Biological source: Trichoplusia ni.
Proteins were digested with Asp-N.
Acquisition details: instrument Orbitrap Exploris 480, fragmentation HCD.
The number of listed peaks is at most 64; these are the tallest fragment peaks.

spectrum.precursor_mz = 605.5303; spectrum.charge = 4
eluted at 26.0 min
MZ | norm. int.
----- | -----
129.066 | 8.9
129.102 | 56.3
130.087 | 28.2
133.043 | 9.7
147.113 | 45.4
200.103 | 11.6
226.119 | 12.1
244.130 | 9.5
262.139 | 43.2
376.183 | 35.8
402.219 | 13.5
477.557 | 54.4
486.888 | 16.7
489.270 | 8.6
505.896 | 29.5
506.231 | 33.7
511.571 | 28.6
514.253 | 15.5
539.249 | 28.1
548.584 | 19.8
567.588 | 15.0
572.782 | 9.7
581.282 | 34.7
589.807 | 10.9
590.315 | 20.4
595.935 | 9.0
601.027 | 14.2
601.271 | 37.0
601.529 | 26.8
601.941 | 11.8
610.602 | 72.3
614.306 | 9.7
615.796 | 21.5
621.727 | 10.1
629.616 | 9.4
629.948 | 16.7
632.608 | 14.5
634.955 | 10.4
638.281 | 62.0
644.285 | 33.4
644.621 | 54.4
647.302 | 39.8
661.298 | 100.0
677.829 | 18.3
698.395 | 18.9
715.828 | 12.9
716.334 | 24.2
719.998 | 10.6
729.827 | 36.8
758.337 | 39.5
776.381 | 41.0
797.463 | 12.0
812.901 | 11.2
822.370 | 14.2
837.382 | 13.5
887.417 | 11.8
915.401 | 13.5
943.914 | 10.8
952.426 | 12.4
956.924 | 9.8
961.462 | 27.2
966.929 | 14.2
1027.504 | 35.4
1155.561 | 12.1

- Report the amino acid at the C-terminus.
  Residue: lysine (K).

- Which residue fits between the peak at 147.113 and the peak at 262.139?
  Gap: 115.026 | Match: aspartate (D) | Residue mass: 115.027

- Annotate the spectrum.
  147.113 (y1) | 262.139 (y2) | 376.183 (y3) | 489.270 (y4) | 590.315 (y5) | 776.381 (y7) | 961.462 (y9) | 402.219 (b6^2) | 581.282 (b9^2) | 661.298 (b10^2) | 729.827 (b11^2) | 486.888 (b11^3) | 758.337 (b12^2) | 505.896 (b12^3) | 822.370 (b13^2) | 548.584 (b13^3) | 567.588 (b14^3) | 915.401 (b15^2) | 610.602 (b15^3) | 644.285 (b16^3) | 719.998 (b18^3) | 129.102 (y1-H2O) | 130.087 (y1-NH3) | 244.130 (y2-H2O) | 887.417 (y8-NH3) | 956.924 (b16-H2O^2) | 601.027 (prec-H2O^4) | 601.271 (prec-NH3^4) | 133.043 (Imm-C(cam)) | 506.231 (b12^3+i) | 644.621 (b16^3+i)

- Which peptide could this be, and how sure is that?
  1) RQFQSRC(+57.02)PTC(+57.02)HGQGETINDK (0.99)

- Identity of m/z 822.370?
  Identity of m/z 822.370: b13^2 - the first 13 residues (RQFQSRCPTCHGQ), charge 2+.

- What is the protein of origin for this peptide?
  DnaJ homolog subfamily A member 2-like (LOC113501015, A0A7E5WAV9), residues 174 to 193.